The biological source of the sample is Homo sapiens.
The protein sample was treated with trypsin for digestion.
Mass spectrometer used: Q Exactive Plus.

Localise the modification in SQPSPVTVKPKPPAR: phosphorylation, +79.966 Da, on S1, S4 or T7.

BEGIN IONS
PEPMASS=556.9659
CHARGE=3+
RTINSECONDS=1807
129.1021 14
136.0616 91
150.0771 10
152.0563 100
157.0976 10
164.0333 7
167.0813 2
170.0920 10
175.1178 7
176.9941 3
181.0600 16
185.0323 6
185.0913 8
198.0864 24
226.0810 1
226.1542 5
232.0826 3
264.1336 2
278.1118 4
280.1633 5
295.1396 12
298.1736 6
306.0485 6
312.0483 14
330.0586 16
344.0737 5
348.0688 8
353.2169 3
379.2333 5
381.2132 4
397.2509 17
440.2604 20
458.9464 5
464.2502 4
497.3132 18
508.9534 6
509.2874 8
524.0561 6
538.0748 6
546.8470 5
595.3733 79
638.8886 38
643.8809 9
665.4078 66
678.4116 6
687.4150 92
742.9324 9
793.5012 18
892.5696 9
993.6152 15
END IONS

The peptide is S(ph)QPSPVTVKPKPPAR, with the modification on S1. Ion evidence (y12²⁺ at 638.8886 and y13²⁺ at 687.4150) fits S1, not S4. Placement on S1 fits y11²⁺ at 595.3733, y12²⁺ at 638.8886 and y13²⁺ at 687.4150; placement on T7 does not.

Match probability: 0.99
What each peak is:
157.10 PS-CO internal
167.08 PS-H2O internal
175.12 y1
185.09 PS internal
198.09 b2-H3PO4
226.15 KP internal
280.16 PVT-H2O internal
295.14 b3-H3PO4
298.17 PVT internal
381.21 PSPV internal
397.25 y7²⁺
440.26 y4
497.31 y9²⁺
546.85 y10²⁺
595.37 y11²⁺
638.89 y12²⁺
665.41 y6
678.41 y13-H2O²⁺
687.42 y13²⁺
742.93 y14-NH3²⁺
793.50 y7
892.57 y8
993.62 y9